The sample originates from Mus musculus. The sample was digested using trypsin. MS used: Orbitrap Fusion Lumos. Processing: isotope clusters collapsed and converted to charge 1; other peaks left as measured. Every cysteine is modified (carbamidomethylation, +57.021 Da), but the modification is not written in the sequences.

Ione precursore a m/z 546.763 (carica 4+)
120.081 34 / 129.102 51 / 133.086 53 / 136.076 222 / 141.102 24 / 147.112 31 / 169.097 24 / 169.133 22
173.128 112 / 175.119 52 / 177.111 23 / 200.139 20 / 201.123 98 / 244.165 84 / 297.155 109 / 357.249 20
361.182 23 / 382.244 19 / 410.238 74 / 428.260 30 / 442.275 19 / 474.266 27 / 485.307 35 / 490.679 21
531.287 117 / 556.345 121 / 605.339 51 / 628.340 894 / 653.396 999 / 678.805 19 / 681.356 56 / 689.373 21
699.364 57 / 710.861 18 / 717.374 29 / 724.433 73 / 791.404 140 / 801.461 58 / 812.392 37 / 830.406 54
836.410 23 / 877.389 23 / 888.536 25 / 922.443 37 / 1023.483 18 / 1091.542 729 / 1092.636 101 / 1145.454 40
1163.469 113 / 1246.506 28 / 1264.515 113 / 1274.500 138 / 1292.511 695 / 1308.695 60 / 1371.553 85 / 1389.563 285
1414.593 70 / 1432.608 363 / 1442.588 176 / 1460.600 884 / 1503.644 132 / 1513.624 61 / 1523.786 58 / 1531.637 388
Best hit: EVQQPSMPVEEPAAPAQLPK with a calcium ion in place of two protons (+37.947 Da); the site is not settled (prob. 90%)
From protein: Hematopoietic lineage cell-specific protein (Hcls1, P49710); Organism: Mus musculus; Precursor neutral mass: 2183.023 Da
Matched peaks:
147.112 y1
244.165 y2
357.249 y3
485.307 y4
556.345 y5
653.396 y6
724.433 y7
1163.469 b10
1292.511 b11
1389.563 b12
1460.600 b13
1531.637 b14
129.102 y1-18
1145.454 b10-18
1274.500 b11-18
1371.553 b12-18
1442.588 b13-18
1513.624 b14-18
201.123 a2
1264.515 a11
1432.608 a13
1503.644 a14
141.102 int(PA-28)
169.097 int(PA)
297.155 int(PAQ)
410.238 int(PAQL)